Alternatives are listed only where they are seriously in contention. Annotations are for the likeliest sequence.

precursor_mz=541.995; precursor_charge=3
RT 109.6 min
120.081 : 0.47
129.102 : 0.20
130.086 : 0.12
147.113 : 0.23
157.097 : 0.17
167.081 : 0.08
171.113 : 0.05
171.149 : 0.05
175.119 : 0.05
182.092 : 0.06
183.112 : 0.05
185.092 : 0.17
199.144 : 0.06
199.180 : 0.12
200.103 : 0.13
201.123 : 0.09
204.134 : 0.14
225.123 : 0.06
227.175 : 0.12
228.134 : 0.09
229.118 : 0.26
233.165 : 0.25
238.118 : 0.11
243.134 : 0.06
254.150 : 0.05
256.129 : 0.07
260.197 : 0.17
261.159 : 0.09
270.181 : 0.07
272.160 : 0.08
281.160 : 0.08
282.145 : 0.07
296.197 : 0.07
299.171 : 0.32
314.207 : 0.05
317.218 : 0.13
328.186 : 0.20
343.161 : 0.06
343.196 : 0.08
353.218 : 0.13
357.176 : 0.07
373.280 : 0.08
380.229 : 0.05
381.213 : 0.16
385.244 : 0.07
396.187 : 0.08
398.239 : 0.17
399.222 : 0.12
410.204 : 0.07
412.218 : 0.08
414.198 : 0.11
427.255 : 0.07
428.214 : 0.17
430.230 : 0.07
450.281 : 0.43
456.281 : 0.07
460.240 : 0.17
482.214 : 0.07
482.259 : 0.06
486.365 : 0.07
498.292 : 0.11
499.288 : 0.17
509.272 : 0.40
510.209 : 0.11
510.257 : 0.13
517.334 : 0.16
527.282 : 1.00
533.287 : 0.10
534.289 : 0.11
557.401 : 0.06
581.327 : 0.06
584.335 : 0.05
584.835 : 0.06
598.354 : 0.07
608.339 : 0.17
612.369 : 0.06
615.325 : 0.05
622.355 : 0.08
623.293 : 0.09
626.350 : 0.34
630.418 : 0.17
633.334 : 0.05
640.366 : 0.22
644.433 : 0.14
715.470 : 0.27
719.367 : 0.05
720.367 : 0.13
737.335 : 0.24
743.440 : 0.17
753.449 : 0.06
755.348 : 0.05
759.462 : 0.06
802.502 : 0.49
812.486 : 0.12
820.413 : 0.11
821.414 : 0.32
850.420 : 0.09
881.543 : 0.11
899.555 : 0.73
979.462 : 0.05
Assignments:
147.113 y1 +K
260.197 y2 +I
373.280 y3 +I
486.365 y4 +L
557.401 y5 +A
644.433 y6 +S
715.470 y7 +A
802.502 y8 +S
899.555 y9 +P
450.281 y9^2
200.103 b2 +QA
299.171 b3 +V
398.239 b4 +V
527.282 b5 +E
626.350 b6 +V
129.102 y1-H2O
130.086 y1-NH3
314.207 y6-NH3^2
881.543 y9-H2O
182.092 b2-H2O
281.160 b3-H2O
282.145 b3-NH3
380.229 b4-H2O
381.213 b4-NH3
509.272 b5-H2O
510.257 b5-NH3
608.339 b6-H2O
499.288 a5
598.354 a6
812.486 prec^2
157.097 internal-PS-CO
167.081 internal-PS-H2O
171.113 internal-AV
171.149 internal-VV-CO
185.092 internal-PS
199.144 internal-VV
199.180 internal-LI-CO
201.123 internal-VE-CO
227.175 internal-LI
229.118 internal-VE
238.118 internal-PSA-H2O
254.150 internal-SAL-H2O
256.129 internal-PSA
270.181 internal-AVV
272.160 internal-SAL
296.197 internal-VVP
328.186 internal-VVE
343.161 internal-PSAS
343.196 internal-ASAL
385.244 internal-SALI
399.222 internal-AVVE
414.198 internal-PSASA
427.255 internal-VVEV
Putative peptide: QAVVEVVPSASALIIK
Posterior probability: 99%
Mods: none
Calculated mass: 1622.9607 Da
Share of listed intensity explained: 63%
Protein match: Large ribosomal subunit protein uL11 (rpl12, A0A8C4I484)
Position in protein: 68-83
Observed mass: 1622.963 Da
Order taken from the database: Q1-A2
Apparently also in the isolation window: EFNHINLELSLLGK (3+), giving y2 204.134, y3 317.218, y5 517.334, y6 630.418, b6 755.348, y7 759.462

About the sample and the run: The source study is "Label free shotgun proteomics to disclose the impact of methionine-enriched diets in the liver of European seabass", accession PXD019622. Taxonomy: Dicentrarchus labrax. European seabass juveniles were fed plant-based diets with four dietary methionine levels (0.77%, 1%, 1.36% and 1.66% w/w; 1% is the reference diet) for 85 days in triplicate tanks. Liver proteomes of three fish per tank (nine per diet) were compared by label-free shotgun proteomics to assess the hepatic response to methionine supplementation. Sample details: material: liver; time: 85 days of feeding. Peptides were generated by digestion with trypsin. Instrument | Q Exactive.